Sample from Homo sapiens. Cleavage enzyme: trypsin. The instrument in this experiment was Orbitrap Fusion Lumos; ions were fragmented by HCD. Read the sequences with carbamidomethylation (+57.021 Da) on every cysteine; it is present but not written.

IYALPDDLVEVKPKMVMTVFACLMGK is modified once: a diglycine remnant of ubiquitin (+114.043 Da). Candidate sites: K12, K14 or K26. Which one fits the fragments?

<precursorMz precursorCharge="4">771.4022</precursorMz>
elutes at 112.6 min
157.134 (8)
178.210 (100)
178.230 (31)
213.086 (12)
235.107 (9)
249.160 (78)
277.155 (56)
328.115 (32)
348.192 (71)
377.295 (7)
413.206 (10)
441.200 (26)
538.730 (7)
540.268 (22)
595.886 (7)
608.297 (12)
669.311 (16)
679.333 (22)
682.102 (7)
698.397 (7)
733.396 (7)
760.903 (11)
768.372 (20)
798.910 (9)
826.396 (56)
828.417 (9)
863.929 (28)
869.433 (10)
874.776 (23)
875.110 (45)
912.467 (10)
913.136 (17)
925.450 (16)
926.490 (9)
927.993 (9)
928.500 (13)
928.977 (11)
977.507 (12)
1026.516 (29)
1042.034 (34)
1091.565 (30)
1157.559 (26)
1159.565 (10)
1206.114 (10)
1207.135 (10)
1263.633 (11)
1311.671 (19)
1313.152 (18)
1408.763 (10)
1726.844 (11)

The site is K14, and the peptide is written IYALPDDLVEVKPK(gg)MVMTVFACLMGK. Putting the modification on K14 matches y14++ at 863.929 and y14 at 1726.844; putting it on K12 does not. The site that agrees with y7 at 826.396, y9 at 1026.516 and y10 at 1157.559 is K14 and not K26.

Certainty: 0.95
Matched peaks: 249.160 -> a2, 348.192 -> b3, 277.155 -> b2, 826.396 -> y7, 875.110 -> y22+++ 13C, 1042.034 -> y17++, 328.115 -> int(PDD), 1091.565 -> y18++, 1026.516 -> y9, 863.929 -> y14++, 441.200 -> int(LPDD), 1157.559 -> y10, 874.776 -> y22+++, 679.333 -> y6, 540.268 -> int(PDDLV), 1311.671 -> y22++, 669.311 -> int(PDDLVE), 925.450 -> y8, 928.500 -> y15++ 13C, 977.507 -> y16++, 213.086 -> int(PD), 608.297 -> y5, 1726.844 -> y14, 912.467 -> y23+++, 927.993 -> y15++, 235.107 -> int(YA)